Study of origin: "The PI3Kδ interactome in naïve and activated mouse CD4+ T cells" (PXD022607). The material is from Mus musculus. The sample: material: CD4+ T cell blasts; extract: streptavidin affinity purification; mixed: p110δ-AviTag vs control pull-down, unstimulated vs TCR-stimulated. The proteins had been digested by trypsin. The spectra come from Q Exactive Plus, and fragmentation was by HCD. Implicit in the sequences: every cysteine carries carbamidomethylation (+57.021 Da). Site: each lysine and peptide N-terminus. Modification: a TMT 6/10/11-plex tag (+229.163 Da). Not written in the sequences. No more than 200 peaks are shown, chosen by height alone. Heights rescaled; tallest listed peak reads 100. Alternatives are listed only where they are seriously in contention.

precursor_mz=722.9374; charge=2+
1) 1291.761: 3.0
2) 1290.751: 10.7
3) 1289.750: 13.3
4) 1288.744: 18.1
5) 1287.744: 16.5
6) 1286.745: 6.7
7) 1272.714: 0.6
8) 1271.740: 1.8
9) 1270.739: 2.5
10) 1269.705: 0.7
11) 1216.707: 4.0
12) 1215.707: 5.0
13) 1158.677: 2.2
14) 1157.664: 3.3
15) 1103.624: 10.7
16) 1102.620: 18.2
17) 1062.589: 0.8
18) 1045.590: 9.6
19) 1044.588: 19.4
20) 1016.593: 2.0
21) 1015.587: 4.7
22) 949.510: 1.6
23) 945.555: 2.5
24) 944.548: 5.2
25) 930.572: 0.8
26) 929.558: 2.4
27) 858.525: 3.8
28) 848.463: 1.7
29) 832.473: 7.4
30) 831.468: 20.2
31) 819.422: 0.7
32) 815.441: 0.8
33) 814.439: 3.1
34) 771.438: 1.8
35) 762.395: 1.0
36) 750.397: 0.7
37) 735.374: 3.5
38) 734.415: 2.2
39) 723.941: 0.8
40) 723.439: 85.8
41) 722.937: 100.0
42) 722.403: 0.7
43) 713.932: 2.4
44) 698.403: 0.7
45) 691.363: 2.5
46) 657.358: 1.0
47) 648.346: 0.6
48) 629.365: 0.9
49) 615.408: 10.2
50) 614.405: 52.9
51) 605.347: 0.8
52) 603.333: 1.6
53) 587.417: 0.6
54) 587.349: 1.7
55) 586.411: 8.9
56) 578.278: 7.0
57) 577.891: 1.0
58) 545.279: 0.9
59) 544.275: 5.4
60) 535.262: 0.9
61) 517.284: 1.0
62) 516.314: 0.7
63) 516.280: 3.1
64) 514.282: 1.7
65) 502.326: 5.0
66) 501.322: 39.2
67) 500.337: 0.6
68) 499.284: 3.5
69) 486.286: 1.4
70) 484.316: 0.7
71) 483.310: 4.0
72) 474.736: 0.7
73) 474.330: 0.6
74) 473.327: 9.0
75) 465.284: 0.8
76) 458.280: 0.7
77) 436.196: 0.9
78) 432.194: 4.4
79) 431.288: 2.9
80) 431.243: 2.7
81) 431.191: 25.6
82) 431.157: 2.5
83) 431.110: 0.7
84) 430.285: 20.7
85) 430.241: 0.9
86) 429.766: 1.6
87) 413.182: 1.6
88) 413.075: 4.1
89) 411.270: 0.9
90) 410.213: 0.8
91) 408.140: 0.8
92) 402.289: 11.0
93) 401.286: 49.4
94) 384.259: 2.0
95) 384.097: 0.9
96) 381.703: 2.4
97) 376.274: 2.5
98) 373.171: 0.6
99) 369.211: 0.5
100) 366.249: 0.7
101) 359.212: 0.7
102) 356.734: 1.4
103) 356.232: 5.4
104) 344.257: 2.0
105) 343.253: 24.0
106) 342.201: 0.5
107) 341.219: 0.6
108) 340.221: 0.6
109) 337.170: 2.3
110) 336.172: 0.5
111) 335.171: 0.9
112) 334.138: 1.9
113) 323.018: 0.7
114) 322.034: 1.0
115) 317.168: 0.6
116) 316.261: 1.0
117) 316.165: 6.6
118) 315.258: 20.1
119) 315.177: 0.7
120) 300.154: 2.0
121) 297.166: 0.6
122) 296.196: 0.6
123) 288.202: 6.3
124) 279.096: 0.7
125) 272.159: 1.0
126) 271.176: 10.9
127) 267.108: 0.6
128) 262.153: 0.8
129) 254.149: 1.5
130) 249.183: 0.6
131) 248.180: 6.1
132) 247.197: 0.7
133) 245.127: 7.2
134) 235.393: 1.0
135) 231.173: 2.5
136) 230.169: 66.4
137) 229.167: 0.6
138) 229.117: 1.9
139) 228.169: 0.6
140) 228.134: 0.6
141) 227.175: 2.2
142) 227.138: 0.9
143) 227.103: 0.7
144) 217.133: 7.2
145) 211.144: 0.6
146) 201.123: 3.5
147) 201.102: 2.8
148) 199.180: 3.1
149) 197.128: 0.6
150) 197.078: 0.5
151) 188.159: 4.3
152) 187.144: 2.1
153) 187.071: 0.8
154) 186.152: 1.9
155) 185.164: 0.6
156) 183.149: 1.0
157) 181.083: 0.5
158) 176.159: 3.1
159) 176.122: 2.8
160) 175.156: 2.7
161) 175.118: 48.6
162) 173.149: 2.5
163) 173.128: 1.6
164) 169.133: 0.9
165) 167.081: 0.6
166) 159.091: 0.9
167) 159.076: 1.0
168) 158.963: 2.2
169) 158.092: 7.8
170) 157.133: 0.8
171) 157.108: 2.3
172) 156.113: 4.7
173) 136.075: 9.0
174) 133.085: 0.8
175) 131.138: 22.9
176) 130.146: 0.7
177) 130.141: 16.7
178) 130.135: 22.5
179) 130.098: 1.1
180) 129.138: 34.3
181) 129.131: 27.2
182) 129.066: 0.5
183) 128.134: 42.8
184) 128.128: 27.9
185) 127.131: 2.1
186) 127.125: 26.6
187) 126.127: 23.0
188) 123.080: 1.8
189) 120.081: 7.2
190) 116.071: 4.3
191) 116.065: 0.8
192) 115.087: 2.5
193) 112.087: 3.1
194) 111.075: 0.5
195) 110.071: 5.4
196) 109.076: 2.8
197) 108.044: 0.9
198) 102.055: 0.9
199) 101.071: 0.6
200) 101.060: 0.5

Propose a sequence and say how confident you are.
LSALPFADILR
Match confidence: confident

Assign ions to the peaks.
immonium R-NH3 at 112.09; immonium F at 120.08; tag reporter at 126.13; tag reporter at 127.13; tag reporter at 127.13; tag reporter at 128.13; tag reporter at 128.13; tag reporter at 129.13; tag reporter at 129.14; tag reporter at 130.14; tag reporter at 130.14; tag reporter at 130.15; tag reporter at 131.14; y1-H2O at 157.11; y1-NH3 at 158.09; int(SA) at 159.08; y1 at 175.12; y1 isotope at 176.12; int(LP-CO) at 183.15; int(AD) at 187.07; int(IL-CO) at 199.18; int(DI-CO) at 201.12; int(LP) at 211.14; int(PF-CO) at 217.13; int(IL) at 227.18; int(DI) at 229.12; intact tag at 230.17; intact tag isotope at 231.17; int(PF) at 245.13; int(SAL-H2O) at 254.15; y2-NH3 at 271.18; int(SAL) at 272.16; y2 at 288.20; int(ADI) at 300.15; a1 at 315.26; int(PFA) at 316.17; a1 isotope at 316.26; int(PFA) isotope at 317.17; int(FAD) at 334.14; int(DIL) at 342.20; b1 at 343.25; b1 isotope at 344.26; int(SALP) at 369.21; y3-NH3 at 384.26; y3 at 401.29; y3 isotope at 402.29; b2 at 430.29; int(PFAD) at 431.19; int(PFAD) isotope at 432.19; a3 at 473.33; a3 isotope at 474.33; b3-H2O at 483.31; b3-H2O isotope at 484.32; y4-NH3 at 499.28; b3 at 501.32; b3 isotope at 502.33; y4 at 516.31; int(PFADI) at 544.28; int(PFADI) isotope at 545.28; a4 at 586.41; y5 at 587.35; a4 isotope at 587.42; b4 at 614.41; b4 isotope at 615.41; int(PFADIL) at 657.36; prec-H2O++ at 713.93; prec++ at 722.94; prec++ isotope at 723.44; prec++ 2nd isotope at 723.94; y6 at 734.42; y7-NH3 at 814.44; y7-NH3 isotope at 815.44; y7 at 831.47; y7 isotope at 832.47; b6 at 858.53; b7 at 929.56; y8 at 944.55; y8 isotope at 945.56; y9 at 1015.59; a8 at 1016.59; b8 at 1044.59; b8 isotope at 1045.59; y10 at 1102.62; y10 isotope at 1103.62; b9 at 1157.66; b9 isotope at 1158.68

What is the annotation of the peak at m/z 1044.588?
Assignment for m/z 1044.588: b8, i.e. the first 8 residues (LSALPFAD), charge 1+.

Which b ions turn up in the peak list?
b1, b2, b3, b4, b6, b7, b8 and b9.

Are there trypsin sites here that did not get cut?
The peptide contains none.

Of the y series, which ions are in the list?
y1, y2, y3, y4, y5, y6, y7, y8, y9 and y10.